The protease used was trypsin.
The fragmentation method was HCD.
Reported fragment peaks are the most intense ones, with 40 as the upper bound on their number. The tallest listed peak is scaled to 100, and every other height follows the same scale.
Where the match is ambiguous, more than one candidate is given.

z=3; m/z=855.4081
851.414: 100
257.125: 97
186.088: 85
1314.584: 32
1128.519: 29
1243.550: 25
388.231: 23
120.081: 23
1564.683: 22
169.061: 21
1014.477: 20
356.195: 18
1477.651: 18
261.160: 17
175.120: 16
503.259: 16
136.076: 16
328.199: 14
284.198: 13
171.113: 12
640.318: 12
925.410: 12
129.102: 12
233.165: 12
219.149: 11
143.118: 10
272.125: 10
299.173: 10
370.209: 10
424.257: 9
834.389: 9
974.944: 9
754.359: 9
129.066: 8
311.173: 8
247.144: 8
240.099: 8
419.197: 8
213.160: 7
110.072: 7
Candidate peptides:
1. GQAVLFVGDLSYADNYPNHDNVR, probability 99%
PTMs: none
Elemental formula: C113H166N32O37
Precursor error: -2.6 ppm
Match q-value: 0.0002
Neutral mass: 2563.202 Da
Residues the ladder does not order: G1-Q2, L5-F6, G8-L10, N21-V22
Identified fragments: 110.072 imm. H | 120.081 imm. F | 136.076 imm. Y | 143.118 internal AV-CO | 169.061 b(2)-NH3 | 171.113 internal AV | 175.120 y(1) | 186.088 b(2) | 213.160 internal VL | 219.149 internal FV-CO | 233.165 internal LF-CO | 240.099 b(3)-NH3 | 247.144 internal FV | 257.125 b(3) | 261.160 internal LF | 272.125 internal VGD | 284.198 internal AVL | 299.173 internal QAV | 328.199 a(4) | 356.195 b(4) | 388.231 y(3) | 503.259 y(4) | 640.318 y(5) | 754.359 y(6) | 834.389 y(7)-NH3 | 851.414 y(7) | 925.410 y(16)^2 | 974.944 y(17)^2 | 1014.477 y(8) | 1128.519 y(9) | 1243.550 y(10) | 1314.584 y(11) | 1477.651 y(12) | 1564.683 y(13)